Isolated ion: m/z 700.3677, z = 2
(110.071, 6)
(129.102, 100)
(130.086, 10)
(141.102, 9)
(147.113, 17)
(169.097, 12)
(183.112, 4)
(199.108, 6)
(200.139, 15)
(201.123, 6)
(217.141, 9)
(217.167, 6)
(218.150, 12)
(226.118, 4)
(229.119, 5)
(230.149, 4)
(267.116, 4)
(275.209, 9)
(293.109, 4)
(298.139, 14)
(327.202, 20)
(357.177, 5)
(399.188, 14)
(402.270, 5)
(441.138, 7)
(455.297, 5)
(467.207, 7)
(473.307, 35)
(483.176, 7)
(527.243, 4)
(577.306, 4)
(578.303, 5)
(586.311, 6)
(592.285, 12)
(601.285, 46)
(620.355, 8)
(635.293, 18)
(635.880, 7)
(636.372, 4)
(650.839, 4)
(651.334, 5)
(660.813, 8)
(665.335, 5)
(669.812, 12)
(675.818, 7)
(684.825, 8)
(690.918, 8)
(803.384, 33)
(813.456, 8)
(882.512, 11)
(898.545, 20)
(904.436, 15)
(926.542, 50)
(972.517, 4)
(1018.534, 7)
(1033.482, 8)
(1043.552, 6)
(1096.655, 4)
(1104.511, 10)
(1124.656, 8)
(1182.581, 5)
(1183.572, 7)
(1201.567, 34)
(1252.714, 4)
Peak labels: y1 +K 147.113; y2 +A 218.150; y4 +AL 402.270; y9 972.517; y10 +A 1043.552; y11^2 +Q 586.311; y12^2 +E 650.839; b2 +VE 229.119; b3 +Q 357.177; b11 1182.581; y1-18 129.102; y1-17 130.086; y2-18 200.139; y11-18^2 577.306; a2 201.123
Interpretation: VEQANNARDALAK
Confidence: good, 90%
Modified residues: none
Elemental formula: C57H98N20O21
Theoretical neutral mass: 1398.7215 Da
Intensity explained: 27%
Bonds covered: 7 of 12
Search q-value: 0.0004
Protein match: Unconventional myosin-VI (Myo6, Q64331)
Protein positions: 413-425
Protein's organism: Mus musculus

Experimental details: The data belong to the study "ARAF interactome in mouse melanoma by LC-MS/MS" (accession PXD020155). Sample from Mus musculus. The sample: strain: NRAS-mutated mouse melanoma cells; material: cultured melanoma cells; medium: HAM F-12 with 10% fetal bovine serum; extract: anti-ARAF immunoprecipitation, on-bead tryptic digest. Digestion protease: trypsin. Instrument: Q Exactive HF-X; fragmentation: HCD.